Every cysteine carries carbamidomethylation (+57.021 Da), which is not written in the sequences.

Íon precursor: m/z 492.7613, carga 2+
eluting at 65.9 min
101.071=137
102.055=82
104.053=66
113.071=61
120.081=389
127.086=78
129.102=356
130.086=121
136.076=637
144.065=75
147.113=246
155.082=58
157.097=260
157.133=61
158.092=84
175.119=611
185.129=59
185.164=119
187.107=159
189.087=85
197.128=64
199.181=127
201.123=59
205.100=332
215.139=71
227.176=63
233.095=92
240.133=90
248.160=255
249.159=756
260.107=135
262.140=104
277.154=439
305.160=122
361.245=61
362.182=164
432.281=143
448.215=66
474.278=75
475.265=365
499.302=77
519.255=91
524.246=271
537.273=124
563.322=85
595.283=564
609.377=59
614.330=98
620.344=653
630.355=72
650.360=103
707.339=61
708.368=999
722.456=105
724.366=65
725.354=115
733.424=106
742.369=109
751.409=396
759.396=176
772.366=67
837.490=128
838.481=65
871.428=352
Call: IYLAYADR, high
Formula: C46H69N11O13
Monoisotopic mass: 983.5076 Da
Precursor error: +0.4 ppm
Share of listed intensity explained: 38%
Backbone bonds with an ion: 5 of 7
Precursor neutral mass: 983.508 Da
Fragment ions:
immonium Y	136.076
y1-NH3	158.092
y1	175.119
a2	249.159
b2	277.154
y4	524.246
y5	595.283
y6	708.368
y7	871.428
Probably co-isolated: QKIEDQIGMAITK (3+), giving y1 147.113, y2 248.160, y3 361.245, y4 432.281, y5 563.322, y6 620.344, y7 733.424, b6 742.369

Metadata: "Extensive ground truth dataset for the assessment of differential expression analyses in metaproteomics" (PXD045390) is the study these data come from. Protein cleavage by trypsin. Note that the data were acquired on Orbitrap Exploris 480 with HCD fragmentation.